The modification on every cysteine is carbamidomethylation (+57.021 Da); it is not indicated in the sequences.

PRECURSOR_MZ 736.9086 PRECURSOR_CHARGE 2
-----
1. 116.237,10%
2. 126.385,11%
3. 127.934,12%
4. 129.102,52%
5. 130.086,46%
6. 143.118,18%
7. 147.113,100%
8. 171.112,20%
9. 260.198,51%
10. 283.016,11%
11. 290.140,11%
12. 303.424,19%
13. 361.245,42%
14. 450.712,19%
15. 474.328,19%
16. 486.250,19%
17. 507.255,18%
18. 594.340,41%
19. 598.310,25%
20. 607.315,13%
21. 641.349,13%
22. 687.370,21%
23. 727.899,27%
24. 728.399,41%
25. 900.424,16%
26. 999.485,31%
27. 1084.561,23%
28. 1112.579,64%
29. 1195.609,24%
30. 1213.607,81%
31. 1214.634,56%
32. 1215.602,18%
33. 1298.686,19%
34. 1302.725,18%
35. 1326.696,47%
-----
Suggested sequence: VADNSGAREVLTIK - confident, 99%
PTMs: none
Chemical formula: C62H109N19O22
Calculated monoisotopic mass: 1471.7995 Da
Matched intensity: 77%
Bond coverage: 8 of 13
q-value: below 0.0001
Ion assignments: 129.102 y(1)-18, 130.086 y(1)-17, 143.118 a(2), 147.113 y(1), 171.112 b(2), 260.198 y(2), 361.245 y(3), 450.712 b(9)(2+), 474.328 y(4), 594.340 y(11)(2+), 598.310 b(12)-18(2+), 607.315 b(12)(2+), 687.370 y(13)(2+), 727.899 precursor-18(2+), 728.399 precursor-17(2+), 900.424 b(9), 999.485 b(10), 1112.579 b(11), 1195.609 b(12)-18, 1213.607 b(12), 1302.725 y(12), 1326.696 b(13)

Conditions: Species of origin: Bacillus atrophaeus ATCC 9372. Experimental condition: strain: ATCC 9372; material: spores; extract: SDS-PAGE single band, trypsin digest. Proteins were cut into peptides with trypsin. Measured on Q Exactive HF.